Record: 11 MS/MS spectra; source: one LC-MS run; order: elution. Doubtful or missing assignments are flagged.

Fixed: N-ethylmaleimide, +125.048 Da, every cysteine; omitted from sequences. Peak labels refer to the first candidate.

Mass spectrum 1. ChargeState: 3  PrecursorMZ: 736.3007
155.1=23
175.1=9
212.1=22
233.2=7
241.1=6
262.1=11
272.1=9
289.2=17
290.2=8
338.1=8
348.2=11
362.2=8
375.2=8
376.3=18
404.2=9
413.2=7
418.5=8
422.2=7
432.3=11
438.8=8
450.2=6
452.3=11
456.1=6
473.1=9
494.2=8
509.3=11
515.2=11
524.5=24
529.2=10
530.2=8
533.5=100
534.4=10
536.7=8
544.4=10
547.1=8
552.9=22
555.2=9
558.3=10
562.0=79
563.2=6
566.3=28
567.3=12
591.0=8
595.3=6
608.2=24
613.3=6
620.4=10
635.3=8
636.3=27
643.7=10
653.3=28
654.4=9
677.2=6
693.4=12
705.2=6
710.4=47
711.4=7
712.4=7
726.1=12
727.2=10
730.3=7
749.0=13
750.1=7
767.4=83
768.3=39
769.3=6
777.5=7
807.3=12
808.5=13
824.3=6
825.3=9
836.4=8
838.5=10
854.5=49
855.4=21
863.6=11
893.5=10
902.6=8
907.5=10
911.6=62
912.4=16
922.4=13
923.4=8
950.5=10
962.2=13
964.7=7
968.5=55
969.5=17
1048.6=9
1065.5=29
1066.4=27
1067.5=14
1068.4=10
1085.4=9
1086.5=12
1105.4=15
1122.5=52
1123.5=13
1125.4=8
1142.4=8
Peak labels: 175.1 is y1 | 289.2 is y3 | 452.3 is y4 | 509.3 is y5 | 566.3 is y6 | 653.3 is y7 | 710.4 is y8 | 767.4 is y9 | 854.5 is y10 | 911.6 is y11 | 968.5 is y12 | 1065.5 is y13 | 533.5 is y13^2 | 1122.5 is y14 | 562.0 is y14^2 | 262.1 is b2 | 636.3 is b6 | 807.3 is b9 | 922.4 is b10 | 1085.4 is b11 | 1142.4 is b12 | 620.4 is b13^2 | 677.2 is b15^2 | 272.1 is y3-17 | 635.3 is y7-18 | 836.4 is y10-18 | 893.5 is y11-18 | 777.5 is y19-18^2 | 1125.4 is b12-17 | 348.2 is a4 | 567.3 is y6 isotope | 654.4 is y7 isotope | 711.4 is y8 isotope | 768.3 is y9 isotope | 855.4 is y10 isotope | 912.4 is y11 isotope | 923.4 is b10 isotope | 969.5 is y12 isotope | 1123.5 is y14 isotope
Rank 1: NM(ox)GGPYGGGN(deam)YGPGGSGGSGGYGGR, fairly high, 90%

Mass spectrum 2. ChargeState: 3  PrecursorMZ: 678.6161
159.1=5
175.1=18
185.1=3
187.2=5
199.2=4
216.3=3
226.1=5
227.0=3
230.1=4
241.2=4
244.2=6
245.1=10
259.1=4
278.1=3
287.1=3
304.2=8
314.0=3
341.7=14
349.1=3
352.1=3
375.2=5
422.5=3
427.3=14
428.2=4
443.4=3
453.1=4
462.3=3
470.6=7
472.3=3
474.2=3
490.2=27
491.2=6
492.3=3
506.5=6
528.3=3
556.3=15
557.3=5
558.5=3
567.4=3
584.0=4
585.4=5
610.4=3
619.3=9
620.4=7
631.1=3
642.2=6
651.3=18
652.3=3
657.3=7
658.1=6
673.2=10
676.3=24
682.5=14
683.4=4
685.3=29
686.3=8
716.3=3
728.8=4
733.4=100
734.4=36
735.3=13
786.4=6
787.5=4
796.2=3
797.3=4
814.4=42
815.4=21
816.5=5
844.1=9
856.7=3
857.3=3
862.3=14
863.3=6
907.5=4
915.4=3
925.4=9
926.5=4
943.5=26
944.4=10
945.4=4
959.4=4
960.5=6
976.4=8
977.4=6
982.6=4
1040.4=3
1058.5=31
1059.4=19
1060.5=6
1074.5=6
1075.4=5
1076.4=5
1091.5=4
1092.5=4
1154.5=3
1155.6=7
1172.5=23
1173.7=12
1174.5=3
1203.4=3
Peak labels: 175.1 is y1 | 304.2 is y2 | 490.2 is y3 | 619.3 is y4 | 676.3 is y5 | 733.4 is y6 | 862.3 is y7 | 976.4 is y8 | 1091.5 is y9 | 199.2 is b1 | 427.3 is b3 | 556.3 is b4 | 685.3 is b5 | 814.4 is b6 | 943.5 is b7 | 1058.5 is b8 | 1172.5 is b9 | 651.3 is b10^2 | 925.4 is b7-18 | 1040.4 is b8-18 | 159.1 is Imm-W | 428.2 is b3 isotope | 491.2 is y3 isotope | 557.3 is b4 isotope | 686.3 is b5 isotope | 734.4 is y6 isotope | 815.4 is b6 isotope | 863.3 is y7 isotope | 944.4 is b7 isotope | 977.4 is y8 isotope | 1059.4 is b8 isotope | 1173.7 is b9 isotope
Rank 1: (ac)-RLDEEEEDNEGGEWER, medium, 75%; something unlisted, very low, 25%

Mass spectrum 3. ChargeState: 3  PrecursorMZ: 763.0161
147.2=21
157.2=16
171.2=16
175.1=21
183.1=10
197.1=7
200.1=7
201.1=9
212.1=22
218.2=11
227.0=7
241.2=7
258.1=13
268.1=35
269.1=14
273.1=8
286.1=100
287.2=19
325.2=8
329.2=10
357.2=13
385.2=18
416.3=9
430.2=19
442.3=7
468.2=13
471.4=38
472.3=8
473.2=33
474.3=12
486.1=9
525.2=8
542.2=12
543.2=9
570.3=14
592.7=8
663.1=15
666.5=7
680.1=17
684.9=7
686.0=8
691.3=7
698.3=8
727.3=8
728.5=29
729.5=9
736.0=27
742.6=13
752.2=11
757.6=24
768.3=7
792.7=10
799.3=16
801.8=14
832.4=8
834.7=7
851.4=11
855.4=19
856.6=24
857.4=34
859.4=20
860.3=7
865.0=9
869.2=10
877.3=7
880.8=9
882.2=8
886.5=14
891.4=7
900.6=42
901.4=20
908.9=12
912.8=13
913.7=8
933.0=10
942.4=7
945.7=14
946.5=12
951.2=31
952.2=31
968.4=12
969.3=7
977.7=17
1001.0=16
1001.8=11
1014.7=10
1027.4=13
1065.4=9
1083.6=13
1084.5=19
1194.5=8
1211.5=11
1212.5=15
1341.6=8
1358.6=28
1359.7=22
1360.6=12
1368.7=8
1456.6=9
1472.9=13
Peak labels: 147.2 is y1 | 471.4 is y4 | 570.3 is y5 | 286.1 is y5^2 | 832.4 is y7 | 1083.6 is y9 | 542.2 is y9^2 | 592.7 is y10^2 | 1368.7 is y12 | 684.9 is y12^2 | 799.3 is y13^2 | 855.4 is y14^2 | 912.8 is y15^2 | 977.7 is y16^2 | 171.2 is b1 | 691.3 is b5 | 1341.6 is b10 | 728.5 is b11^2 | 486.1 is b11^3 | 801.8 is b12^2 | 859.4 is b13^2 | 908.9 is b14^2 | 1014.7 is b16^2 | 357.2 is y3-17 | 891.4 is a6 | 472.3 is y4 isotope
Rank 1: (ac)-KYEDICPSTHNM(ox)DVPNIK, fairly high, 85%; something unlisted, very low, 15%

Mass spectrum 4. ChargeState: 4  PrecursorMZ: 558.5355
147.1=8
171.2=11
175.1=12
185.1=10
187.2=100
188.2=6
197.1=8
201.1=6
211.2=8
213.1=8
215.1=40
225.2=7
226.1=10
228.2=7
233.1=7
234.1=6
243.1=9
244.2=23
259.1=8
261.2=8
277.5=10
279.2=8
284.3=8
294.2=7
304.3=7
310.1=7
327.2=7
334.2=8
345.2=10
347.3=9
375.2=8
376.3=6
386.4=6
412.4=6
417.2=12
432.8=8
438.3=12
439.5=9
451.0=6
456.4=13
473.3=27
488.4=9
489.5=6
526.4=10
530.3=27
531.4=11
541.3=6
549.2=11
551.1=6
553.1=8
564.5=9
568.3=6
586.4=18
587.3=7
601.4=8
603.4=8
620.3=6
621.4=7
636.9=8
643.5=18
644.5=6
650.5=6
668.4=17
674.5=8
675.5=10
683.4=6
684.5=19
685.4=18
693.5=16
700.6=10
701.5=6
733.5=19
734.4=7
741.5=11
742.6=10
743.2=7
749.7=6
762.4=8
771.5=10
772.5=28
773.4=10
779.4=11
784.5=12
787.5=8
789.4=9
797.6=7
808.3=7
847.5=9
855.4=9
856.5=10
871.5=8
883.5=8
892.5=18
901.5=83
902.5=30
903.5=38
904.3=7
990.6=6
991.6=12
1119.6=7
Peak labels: 147.1 is y1 | 244.2 is y2 | 345.2 is y3 | 473.3 is y4 | 586.4 is y5 | 733.5 is y6 | 990.6 is y9 | 564.5 is y10^2 | 284.3 is b2 | 171.2 is b3^2 | 601.4 is b5 | 553.1 is b9^2 | 621.4 is b10^2 | 693.5 is b12^2 | 226.1 is y2-18 | 327.2 is y3-18 | 568.3 is y5-18 | 587.3 is y5 isotope | 734.4 is y6 isotope
Rank 1: (ac)-LKGEMM(ox)DLQHGSLFLQTPK, medium, 65%; (ac)-LKGEM(ox)MDLQHGSLFLQTPK, very low, 20%; something unlisted, very low, 15%
Same sequence; the site is what is uncertain.

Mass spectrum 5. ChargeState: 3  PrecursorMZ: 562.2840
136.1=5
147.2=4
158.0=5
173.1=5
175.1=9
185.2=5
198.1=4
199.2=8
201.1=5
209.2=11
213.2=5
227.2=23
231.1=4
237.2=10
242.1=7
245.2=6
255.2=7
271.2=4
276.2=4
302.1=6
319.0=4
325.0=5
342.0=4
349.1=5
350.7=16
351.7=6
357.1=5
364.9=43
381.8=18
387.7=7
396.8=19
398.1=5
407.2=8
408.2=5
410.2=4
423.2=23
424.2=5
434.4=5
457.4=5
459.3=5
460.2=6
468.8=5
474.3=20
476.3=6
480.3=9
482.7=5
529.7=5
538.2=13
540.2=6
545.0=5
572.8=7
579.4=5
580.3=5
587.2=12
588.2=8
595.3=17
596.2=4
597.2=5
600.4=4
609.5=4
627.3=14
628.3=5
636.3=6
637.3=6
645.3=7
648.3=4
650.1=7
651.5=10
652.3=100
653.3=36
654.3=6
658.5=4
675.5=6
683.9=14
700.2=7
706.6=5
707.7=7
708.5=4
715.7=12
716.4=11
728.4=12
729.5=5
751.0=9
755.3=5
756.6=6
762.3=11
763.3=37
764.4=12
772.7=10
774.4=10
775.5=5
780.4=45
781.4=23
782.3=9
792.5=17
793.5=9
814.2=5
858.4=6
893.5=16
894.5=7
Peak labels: 175.1 is y1 | 276.2 is y2 | 423.2 is y3 | 538.2 is y4 | 595.3 is y5 | 652.3 is y6 | 780.4 is y7 | 893.5 is y8 | 772.7 is y13^2 | 255.2 is b2 | 792.5 is b6 | 396.8 is b6^2 | 762.3 is y7-18 | 381.8 is y7-18^2 | 237.2 is b2-18 | 480.3 is b4-18 | 627.3 is b5-18 | 774.4 is b6-18 | 227.2 is a2 | 763.3 is y13-18^2 or y7-17 | 424.2 is y3 isotope | 596.2 is y5 isotope | 628.3 is b5-18 isotope | 653.3 is y6 isotope | 775.5 is b6-18 isotope | 781.4 is y7 isotope | 793.5 is b6 isotope | 894.5 is y8 isotope
Rank 1: (ac)-VIKDFM(ox)IQGGDFTR, fairly high, 85%; something unlisted, very low, 15%

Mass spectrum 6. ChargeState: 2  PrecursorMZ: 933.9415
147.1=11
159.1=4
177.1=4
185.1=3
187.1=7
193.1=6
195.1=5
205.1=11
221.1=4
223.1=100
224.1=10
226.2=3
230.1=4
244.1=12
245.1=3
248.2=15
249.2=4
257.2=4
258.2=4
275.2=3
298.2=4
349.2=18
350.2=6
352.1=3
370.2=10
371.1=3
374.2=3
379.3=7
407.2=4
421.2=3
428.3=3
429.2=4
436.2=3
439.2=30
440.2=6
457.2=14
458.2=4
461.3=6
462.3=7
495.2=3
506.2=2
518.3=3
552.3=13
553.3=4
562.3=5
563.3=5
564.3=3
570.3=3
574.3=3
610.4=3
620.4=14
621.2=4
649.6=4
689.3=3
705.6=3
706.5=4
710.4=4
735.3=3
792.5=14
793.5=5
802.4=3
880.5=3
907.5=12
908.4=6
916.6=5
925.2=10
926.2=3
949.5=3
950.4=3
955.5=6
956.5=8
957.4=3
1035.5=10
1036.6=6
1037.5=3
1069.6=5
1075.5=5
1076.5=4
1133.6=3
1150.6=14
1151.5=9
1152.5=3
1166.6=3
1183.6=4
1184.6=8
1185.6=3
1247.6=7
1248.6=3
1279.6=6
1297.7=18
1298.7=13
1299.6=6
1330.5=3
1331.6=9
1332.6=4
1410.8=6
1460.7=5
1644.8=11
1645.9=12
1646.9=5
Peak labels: 147.1 is y1 | 248.2 is y2 | 349.2 is y3 | 462.3 is y4 | 563.3 is y5 | 620.4 is y6 | 735.3 is y7 | 792.5 is y8 | 907.5 is y9 | 1035.5 is y10 | 518.3 is y10^2 | 1150.6 is y11 | 1297.7 is y12 | 1410.8 is y13 | 1644.8 is y15 | 223.1 is b2 | 370.2 is b3 | 457.2 is b4 | 570.3 is b5 | 1075.5 is b9 | 1247.6 is b11 | 230.1 is y2-18 | 1133.6 is y11-17 | 1279.6 is y12-18 | 205.1 is b2-18 | 352.1 is b3-18 | 439.2 is b4-18 | 552.3 is b5-18 | 195.1 is a2 | 429.2 is a4 | 689.3 is a6 | 925.2 is precursor-18^2 | 350.2 is y3 isotope | 371.1 is b3 isotope | 440.2 is b4-18 isotope | 458.2 is b4 isotope | 553.3 is b5-18 isotope | 621.2 is y6 isotope | 793.5 is y8 isotope | 908.4 is y9 isotope | 1036.6 is y10 isotope | 1076.5 is b9 isotope | 1151.5 is y11 isotope | 1248.6 is b11 isotope | 1298.7 is y12 isotope | 1645.9 is y15 isotope
Rank 1: EAFSLFDKDGDGTITTK plus a sodium ion in place of a proton (+21.982 Da), site not determined, fairly high, 90%

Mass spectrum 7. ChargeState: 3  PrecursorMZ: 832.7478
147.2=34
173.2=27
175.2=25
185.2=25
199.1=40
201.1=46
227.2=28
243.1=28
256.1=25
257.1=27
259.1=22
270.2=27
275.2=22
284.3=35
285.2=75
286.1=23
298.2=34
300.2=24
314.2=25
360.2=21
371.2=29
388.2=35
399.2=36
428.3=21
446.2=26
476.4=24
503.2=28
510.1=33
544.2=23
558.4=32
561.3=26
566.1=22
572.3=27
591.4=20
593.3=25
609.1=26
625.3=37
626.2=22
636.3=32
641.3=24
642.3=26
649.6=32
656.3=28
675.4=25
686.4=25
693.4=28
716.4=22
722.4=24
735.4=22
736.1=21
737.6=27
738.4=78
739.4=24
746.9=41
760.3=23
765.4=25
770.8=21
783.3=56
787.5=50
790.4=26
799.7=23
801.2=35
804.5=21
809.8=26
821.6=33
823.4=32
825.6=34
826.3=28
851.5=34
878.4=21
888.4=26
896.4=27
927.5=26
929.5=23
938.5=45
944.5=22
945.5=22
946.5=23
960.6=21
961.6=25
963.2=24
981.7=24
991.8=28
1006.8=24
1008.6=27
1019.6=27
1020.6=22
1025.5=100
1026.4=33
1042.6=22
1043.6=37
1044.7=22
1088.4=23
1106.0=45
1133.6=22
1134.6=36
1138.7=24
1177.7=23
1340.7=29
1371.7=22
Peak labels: 147.2 is y1 | 510.1 is y4 | 625.3 is y5 | 738.4 is y6 | 851.5 is y7 | 938.5 is y8 | 1025.5 is y9 | 1340.7 is y12 | 300.2 is b2 | 399.2 is b3 | 686.4 is b6 | 1043.6 is b9 | 636.3 is b11^2 | 823.4 is b15^2 | 896.4 is b8-18 | 927.5 is b17-18^2 | 1042.6 is b19-18^2 | 371.2 is a3 | 739.4 is y6 isotope | 1026.4 is y9 isotope | 1044.7 is b9 isotope
Rank 1: (ac)-EKVSSIDLEIDSLSSLLDDM(ox)TK, medium, 65%; EK(ac)VSSIDLEIDSLSSLLDDM(ox)TK, very low, 5%; something unlisted, very low, 30%
Same sequence; the site is what is uncertain.

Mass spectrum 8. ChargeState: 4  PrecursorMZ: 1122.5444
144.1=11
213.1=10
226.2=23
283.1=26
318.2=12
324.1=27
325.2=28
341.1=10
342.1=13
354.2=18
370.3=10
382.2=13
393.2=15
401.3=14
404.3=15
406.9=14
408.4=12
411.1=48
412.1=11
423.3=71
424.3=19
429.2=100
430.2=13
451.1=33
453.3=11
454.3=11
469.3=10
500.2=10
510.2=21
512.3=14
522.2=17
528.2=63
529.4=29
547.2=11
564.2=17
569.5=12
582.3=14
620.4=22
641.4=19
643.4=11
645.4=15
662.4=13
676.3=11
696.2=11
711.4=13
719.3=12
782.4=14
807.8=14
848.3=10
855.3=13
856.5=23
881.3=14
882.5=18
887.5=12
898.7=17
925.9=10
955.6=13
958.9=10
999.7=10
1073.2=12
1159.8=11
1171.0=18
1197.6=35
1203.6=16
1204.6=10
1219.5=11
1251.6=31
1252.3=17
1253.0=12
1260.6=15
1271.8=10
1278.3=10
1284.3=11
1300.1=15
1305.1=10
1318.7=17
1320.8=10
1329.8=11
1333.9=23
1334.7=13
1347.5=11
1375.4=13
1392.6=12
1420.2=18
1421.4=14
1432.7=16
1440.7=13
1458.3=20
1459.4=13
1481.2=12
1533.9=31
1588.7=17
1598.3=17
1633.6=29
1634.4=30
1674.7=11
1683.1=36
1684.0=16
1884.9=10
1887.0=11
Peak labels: 404.3 is y4 | 620.4 is y6 | 719.3 is y7 | 856.5 is y8 | 955.6 is y9 | 1203.6 is y11 | 1318.7 is y12 | 1432.7 is y13 | 999.7 is y18^2 | 1333.9 is y23^2 | 1683.1 is y30^2 | 1197.6 is y32^3 | 429.2 is b3 | 528.2 is b4 | 641.4 is b5 | 283.1 is b2-18 | 411.1 is b3-18 | 510.2 is b4-18 | 144.1 is a1 | 500.2 is a4 | 1884.9 is y17 or b33^2 | 430.2 is b3 isotope | 529.4 is b4 isotope | 1204.6 is y11 isotope
Rank 1: (ac)-EEQVISLGPQVAEGENVFGVCHIFASFNDTFVHVTDLSGK, very low, 30%; something unlisted, medium, 70%

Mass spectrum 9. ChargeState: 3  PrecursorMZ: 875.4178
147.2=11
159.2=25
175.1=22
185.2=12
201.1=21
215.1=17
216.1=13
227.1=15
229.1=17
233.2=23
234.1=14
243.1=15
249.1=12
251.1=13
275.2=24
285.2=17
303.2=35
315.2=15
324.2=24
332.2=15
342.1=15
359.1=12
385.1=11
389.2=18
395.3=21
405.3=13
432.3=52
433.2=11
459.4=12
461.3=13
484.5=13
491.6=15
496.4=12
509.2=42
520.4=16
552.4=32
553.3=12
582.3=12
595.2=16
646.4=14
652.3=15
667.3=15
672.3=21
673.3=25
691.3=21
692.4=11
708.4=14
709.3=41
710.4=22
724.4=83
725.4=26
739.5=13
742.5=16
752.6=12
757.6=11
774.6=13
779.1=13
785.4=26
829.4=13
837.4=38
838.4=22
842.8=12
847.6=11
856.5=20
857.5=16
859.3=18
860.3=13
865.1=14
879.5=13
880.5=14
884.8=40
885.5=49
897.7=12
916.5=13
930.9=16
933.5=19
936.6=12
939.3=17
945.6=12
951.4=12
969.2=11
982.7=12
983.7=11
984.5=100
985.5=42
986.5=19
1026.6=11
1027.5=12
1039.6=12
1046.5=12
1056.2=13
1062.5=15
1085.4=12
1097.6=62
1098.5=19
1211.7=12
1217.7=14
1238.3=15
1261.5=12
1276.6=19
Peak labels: 175.1 is y1 | 389.2 is y3 | 552.4 is y4 | 667.3 is y5 | 724.4 is y6 | 837.4 is y7 | 984.5 is y8 | 1097.6 is y9 | 884.8 is y15^2 | 303.2 is b2 | 432.3 is b3 | 595.2 is b4 | 652.3 is b5 | 709.3 is b6 | 856.5 is b7 | 285.2 is b2-18 | 691.3 is b6-18 | 275.2 is a2 | 433.2 is b3 isotope | 553.3 is y4 isotope | 692.4 is b6-18 isotope | 710.4 is b6 isotope | 725.4 is y6 isotope | 985.5 is y8 isotope | 1098.5 is y9 isotope
Rank 1: (ac)-LFEYGGFPPEANYLFLGDYVDR, fairly high, 90%

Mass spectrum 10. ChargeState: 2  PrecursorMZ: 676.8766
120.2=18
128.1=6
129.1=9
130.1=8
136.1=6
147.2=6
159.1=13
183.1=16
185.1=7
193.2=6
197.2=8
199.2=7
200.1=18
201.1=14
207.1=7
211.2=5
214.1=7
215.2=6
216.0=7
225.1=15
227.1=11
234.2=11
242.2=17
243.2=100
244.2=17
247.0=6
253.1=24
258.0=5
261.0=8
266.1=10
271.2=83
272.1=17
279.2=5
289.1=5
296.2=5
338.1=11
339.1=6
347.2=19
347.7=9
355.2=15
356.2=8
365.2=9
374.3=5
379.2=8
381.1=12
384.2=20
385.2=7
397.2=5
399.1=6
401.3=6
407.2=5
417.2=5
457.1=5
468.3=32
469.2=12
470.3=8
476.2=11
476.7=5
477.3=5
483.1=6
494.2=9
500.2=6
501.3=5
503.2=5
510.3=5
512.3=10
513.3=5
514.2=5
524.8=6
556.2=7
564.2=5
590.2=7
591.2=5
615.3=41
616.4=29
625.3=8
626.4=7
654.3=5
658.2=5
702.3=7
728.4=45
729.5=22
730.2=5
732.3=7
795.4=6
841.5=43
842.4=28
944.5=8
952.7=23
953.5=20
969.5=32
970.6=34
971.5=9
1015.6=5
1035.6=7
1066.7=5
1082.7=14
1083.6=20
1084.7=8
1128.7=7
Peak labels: 147.2 is y1 | 234.2 is y2 | 381.1 is y3 | 468.3 is y4 | 615.3 is y5 | 728.4 is y6 | 841.5 is y7 | 969.5 is y8 | 1082.7 is y9 | 271.2 is b2 | 384.2 is b3 | 512.3 is b4 | 625.3 is b5 | 129.1 is y1-18 | 253.1 is b2-18 | 494.2 is b4-18 | 243.2 is a2 | 120.2 is Imm-F | 385.2 is b3 isotope | 469.2 is y4 isotope | 513.3 is b4 isotope | 729.5 is y6 isotope | 842.4 is y7 isotope
Rank 1: (ac)-DLLQIIFSFSK, medium, 70%; something unlisted, very low, 30%

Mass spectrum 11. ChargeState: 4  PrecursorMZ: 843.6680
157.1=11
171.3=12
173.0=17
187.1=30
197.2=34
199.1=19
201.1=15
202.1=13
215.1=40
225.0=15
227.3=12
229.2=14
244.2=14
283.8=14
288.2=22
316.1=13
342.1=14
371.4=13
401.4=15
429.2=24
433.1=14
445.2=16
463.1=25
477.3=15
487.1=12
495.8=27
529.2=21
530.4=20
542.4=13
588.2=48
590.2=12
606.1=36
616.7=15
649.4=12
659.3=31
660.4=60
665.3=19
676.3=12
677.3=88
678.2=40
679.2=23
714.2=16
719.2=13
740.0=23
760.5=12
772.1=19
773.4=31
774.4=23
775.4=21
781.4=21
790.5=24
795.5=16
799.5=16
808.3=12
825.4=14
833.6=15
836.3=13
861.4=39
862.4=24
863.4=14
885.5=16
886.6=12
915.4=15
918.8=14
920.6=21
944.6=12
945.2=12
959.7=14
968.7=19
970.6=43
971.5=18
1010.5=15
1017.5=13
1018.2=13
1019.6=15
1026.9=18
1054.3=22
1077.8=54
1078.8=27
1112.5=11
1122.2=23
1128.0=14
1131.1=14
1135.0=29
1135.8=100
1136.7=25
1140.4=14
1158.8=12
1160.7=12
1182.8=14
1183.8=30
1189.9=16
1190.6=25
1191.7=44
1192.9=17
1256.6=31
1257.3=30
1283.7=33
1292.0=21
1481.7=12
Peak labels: 288.2 is y2 | 401.4 is y3 | 201.1 is y3^2 | 529.2 is y4 | 660.4 is y5 | 773.4 is y6 | 970.6 is y16^2 | 1026.9 is y17^2 | 1077.8 is y18^2 | 1191.7 is y20^2 | 1256.6 is y21^2 | 215.1 is b2 | 477.3 is b4 | 606.1 is b5 | 677.3 is b6 | 861.4 is b8 | 157.1 is y1-18 | 197.2 is b2-18 | 588.2 is b5-18 | 659.3 is b6-18 | 187.1 is a2 | 678.2 is b6 isotope | 862.4 is b8 isotope
Rank 1: (ac)-TAFDEAIAELDTLNEESYKDSTLIMQLLR, fairly high, 90%

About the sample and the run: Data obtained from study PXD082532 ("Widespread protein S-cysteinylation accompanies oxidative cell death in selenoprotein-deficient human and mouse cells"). Species listed for the study: Homo sapiens and Mus musculus. Recorded for this sample: extract: in-gel tryptic digest. For digestion, trypsin was used. How were the spectra acquired? On Orbitrap Fusion Lumos, using HCD. The fragment scans are low resolution (about ±0.5 m/z).